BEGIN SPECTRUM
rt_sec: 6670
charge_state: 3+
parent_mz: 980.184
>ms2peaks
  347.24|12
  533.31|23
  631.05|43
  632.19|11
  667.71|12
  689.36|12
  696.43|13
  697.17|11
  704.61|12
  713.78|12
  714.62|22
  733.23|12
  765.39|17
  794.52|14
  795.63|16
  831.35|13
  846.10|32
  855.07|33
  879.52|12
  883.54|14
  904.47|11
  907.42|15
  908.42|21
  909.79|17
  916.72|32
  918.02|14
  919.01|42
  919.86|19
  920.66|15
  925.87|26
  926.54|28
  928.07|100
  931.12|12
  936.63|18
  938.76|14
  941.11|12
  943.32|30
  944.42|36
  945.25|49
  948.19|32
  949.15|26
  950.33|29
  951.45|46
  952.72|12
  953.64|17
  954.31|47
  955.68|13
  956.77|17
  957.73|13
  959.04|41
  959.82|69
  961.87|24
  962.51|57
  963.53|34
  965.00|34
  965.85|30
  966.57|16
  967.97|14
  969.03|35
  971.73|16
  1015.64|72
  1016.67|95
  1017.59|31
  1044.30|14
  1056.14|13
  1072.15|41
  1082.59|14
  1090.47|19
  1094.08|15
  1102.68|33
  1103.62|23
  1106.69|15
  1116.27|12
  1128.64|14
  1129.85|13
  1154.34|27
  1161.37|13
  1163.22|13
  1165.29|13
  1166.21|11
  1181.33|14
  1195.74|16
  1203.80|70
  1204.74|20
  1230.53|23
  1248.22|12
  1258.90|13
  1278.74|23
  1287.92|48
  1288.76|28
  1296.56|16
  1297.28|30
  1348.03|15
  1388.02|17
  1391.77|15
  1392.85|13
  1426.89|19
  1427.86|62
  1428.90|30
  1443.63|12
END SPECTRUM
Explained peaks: 1203.80 b21++, 919.01 b16++, 1102.68 y10, 855.07 b15++, 916.72 y17++, 1154.34 b20++, 1103.62 y10 iso1, 533.31 y5, 1278.74 b11, 1230.53 y11, 1296.56 b23++, 1106.69 b9, 1391.77 b12, 1392.85 b12 iso1, 696.43 b12++, 879.52 b7, 347.24 y3
Likeliest peptide: [Carbamidomethyl]-RPLIDQVVQTALSETQDPEEVSVTVK - 35% or RPLID[Carbamidomethyl]QVVQTALSETQDPEEVSVTVK - 5% or something unlisted - 60%
The site of the modification is ambiguous.
Measured neutral mass: 2937.530 Da

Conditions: The sample comes from Rattus norvegicus. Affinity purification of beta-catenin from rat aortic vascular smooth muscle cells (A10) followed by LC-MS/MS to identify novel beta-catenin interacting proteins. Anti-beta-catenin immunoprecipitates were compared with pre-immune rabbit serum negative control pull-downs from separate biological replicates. The digest was prepared with trypsin. How were the spectra acquired? On LTQ Orbitrap Elite, using CID. The fragment scans are low resolution (about ±0.5 m/z).